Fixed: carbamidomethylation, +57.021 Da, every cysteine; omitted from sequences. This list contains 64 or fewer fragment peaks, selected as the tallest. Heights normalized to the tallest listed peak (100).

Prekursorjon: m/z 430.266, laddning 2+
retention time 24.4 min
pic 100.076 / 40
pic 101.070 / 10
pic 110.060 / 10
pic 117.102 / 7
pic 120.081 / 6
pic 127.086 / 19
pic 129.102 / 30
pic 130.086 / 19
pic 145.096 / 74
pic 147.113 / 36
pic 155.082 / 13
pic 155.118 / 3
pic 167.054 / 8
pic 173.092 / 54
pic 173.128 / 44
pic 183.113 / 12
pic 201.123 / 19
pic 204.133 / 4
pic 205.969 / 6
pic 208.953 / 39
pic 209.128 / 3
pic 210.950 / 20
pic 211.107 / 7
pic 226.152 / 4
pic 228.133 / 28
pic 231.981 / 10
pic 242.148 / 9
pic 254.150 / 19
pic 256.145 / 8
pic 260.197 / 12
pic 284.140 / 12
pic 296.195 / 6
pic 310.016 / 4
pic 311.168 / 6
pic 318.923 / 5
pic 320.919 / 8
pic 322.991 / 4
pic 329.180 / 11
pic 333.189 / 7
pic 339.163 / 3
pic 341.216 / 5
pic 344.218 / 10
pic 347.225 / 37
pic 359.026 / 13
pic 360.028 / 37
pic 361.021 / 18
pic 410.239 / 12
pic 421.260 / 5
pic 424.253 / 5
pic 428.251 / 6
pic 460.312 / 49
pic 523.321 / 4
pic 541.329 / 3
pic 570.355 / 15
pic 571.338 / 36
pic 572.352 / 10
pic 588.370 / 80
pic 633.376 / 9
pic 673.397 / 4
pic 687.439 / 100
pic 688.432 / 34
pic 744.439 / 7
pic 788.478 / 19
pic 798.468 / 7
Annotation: {"y1 +K": 147.113, "y2 +I": 260.197, "y3 +S": 347.225, "y4 +L": 460.312, "y5 +Q": 588.370, "y6 +V": 687.439, "y6(2+)": 344.218, "y7 +T": 788.478, "b2 +AT": 173.092, "y1-18": 129.102, "y1-17": 130.086, "y5-18": 570.355, "y5-17": 571.338, "b2-18": 155.082, "b3-18": 254.150, "a2": 145.096, "precursor-18(2+)": 421.260, "int TV-28": 173.128, "int TV-18": 183.113, "int TV": 201.123, "int VQ": 228.133, "int QL": 242.148, "int TVQ-18": 311.168, "int TVQ": 329.180, "int VQL": 341.216, "int VQLS": 428.251, "immonium Q": 101.070}
Best match: ATVQLSIK
How sure: 99%
Calculated mass: 858.5175 Da
Cleavages seen: 7 of 7
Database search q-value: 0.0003
From protein: Extracellular metalloprotease (mpr, P39790)
Position in protein: 114-121
Measured neutral mass: 858.517 Da
Order taken from the database: none

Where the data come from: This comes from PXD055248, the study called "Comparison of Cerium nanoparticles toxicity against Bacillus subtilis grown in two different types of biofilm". The analysed material came from Bacillus subtilis. The sample: strain: NCIB3610. Proteolysis: trypsin. MS used: Q Exactive.